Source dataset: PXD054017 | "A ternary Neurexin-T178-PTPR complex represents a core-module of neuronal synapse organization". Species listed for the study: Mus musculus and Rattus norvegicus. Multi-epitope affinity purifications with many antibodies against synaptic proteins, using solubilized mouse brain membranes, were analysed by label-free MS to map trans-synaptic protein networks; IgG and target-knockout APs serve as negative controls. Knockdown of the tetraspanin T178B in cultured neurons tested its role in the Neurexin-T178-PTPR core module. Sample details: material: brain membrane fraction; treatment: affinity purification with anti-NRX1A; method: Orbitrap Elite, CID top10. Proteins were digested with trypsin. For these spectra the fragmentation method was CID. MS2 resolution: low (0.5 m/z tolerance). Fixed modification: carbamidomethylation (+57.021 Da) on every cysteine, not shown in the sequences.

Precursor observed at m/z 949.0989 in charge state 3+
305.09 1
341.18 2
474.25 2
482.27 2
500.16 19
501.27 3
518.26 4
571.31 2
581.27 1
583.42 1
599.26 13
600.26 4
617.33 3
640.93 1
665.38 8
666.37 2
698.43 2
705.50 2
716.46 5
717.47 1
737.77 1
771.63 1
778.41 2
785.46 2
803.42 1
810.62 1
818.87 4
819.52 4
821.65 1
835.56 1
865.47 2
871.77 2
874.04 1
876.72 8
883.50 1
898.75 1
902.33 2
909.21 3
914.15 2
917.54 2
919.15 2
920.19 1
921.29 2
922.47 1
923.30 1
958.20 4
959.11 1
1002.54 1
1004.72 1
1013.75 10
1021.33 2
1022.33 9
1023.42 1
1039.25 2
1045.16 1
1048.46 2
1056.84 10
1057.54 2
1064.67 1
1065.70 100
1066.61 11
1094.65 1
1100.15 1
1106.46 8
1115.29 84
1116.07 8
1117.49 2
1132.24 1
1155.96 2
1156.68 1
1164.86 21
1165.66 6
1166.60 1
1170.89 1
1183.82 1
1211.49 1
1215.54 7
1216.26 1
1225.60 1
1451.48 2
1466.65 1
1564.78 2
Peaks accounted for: 500.16 = b5-H2O | 518.26 = b5 | 599.26 = b6-H2O | 617.33 = b6 | 665.38 = y5 | 666.37 = y5 isotope | 716.46 = b7 | 717.47 = b7 isotope | 778.41 = y6 | 818.87 = y13^2+ | 876.72 = y14^2+ | 958.20 = y15^2+ | 1013.75 = y16-NH3^2+ | 1022.33 = y16^2+ | 1056.84 = y17-H2O^2+ or y17-NH3^2+ | 1065.70 = y17^2+ | 1115.29 = y18^2+ | 1164.86 = y19^2+
Likeliest peptide: [Gln->pyro-Glu]-QSSMTVVSQYDNLEDYHSLPQHQR (confidence 99%)
Modified residues: cyclisation to pyroglutamate on the N-terminus | Theoretical neutral mass: 2844.2773 Da | Backbone bonds with an ion: 9 of 23 | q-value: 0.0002 | Precursor neutral mass: 2844.275 Da